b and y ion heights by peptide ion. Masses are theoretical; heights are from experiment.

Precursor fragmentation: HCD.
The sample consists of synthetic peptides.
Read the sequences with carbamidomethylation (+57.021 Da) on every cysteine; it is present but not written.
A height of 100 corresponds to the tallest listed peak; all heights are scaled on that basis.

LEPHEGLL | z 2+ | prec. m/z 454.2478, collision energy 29
132.102 20 y(1)
243.134 41 b(2)
245.186 2 y(2)
333.184 2 y(6)^2
431.250 4 y(4)
568.309 14 y(5)
663.310 10 b(6)
665.362 100 y(6)
776.394 18 b(7)
794.404 6 y(7)

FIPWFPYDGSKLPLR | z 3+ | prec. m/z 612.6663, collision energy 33
175.119 7 y(1)
261.160 9 b(2)
313.721 2 y(5)^2
385.256 25 y(3)
385.748 15 y(7)^2
443.261 3 y(8)^2
498.340 15 y(4)
524.793 9 y(9)^2
573.319 100 y(10)^2
626.435 5 y(5)
646.854 79 y(11)^2
713.467 3 y(6)
739.893 12 y(12)^2
770.488 17 y(7)
788.413 11 b(6)
885.515 11 y(8)
1048.579 10 y(9)
1145.631 45 y(10)
1292.700 10 y(11)

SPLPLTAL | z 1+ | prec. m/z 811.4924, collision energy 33
132.102 2 y(1)
185.092 30 b(2)
203.139 6 y(2)
298.176 38 b(3)
304.187 28 y(3)
395.229 30 b(4)
417.271 6 y(4)
508.313 14 b(5)
514.324 100 y(5)
609.361 7 b(6)
627.408 6 y(6)
680.398 7 b(7)
724.460 1 y(7)

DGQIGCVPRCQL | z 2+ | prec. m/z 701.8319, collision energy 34
132.102 2 y(1)
173.056 23 b(2)
260.160 1 y(2)
301.114 72 b(3)
414.198 9 b(4)
420.191 3 y(3)
471.220 3 b(5)
576.292 5 y(4)
631.250 1 b(6)
673.345 89 y(5)
730.319 2 b(7)
772.413 18 y(6)
932.444 17 y(7)
983.473 2 b(9)
989.466 100 y(8)
1102.550 27 y(9)

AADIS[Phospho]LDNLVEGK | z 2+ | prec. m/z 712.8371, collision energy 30
143.081 36 b(2)
147.113 17 y(1)
204.134 48 y(2)
258.108 100 b(3)
333.177 64 y(3)
432.245 34 y(4)
545.329 16 y(5)
584.286 11 y(10)^2
659.372 22 y(6)
774.399 87 y(7)
887.483 28 y(8)
993.429 12 b(9)
1054.482 86 y(9)
1167.566 11 y(10)
1282.593 9 y(11)

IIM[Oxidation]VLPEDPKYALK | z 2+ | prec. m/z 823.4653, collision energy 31
147.113 3 y(1)
227.175 9 b(2)
260.197 2 y(2)
331.234 2 y(3)
374.211 62 b(3)
473.279 44 b(4)
494.297 4 y(4)
530.787 5 y(9)^2
586.363 6 b(5)
587.329 4 y(10)^2
710.381 5 y(12)^2
719.445 45 y(6)
834.472 5 y(7)
963.515 2 y(8)
1060.567 100 y(9)
1173.651 20 y(10)
1272.720 10 y(11)
1419.755 3 y(12)